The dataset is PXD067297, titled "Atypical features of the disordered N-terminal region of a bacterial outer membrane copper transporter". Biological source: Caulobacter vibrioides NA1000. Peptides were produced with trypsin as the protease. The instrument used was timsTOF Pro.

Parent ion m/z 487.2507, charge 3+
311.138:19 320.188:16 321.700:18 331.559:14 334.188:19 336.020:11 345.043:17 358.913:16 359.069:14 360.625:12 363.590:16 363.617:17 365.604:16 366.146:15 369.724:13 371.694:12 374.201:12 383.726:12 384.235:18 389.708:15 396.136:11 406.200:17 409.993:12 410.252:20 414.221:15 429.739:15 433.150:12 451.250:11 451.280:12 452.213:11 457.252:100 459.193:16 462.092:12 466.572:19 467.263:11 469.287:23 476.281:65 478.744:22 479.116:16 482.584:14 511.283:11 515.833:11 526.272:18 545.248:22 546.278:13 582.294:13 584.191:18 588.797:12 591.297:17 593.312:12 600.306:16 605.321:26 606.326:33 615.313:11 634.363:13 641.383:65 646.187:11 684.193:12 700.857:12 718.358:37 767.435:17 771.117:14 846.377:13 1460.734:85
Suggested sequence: RQFTGAGHELTSR
Match confidence: probable, 90%
Next best: none in contention
Modifications: none
Elemental formula: C61H98N22O20
Calculated mass: 1458.7328 Da
Explained intensity: 14%
Bond coverage: 3 of 12
Species: Caulobacter vibrioides
Fragment annotation:
y4 476.281
b7 718.358
y5 605.321
b11-NH3^2 591.297
b3-H2O 414.221
y6^2 371.694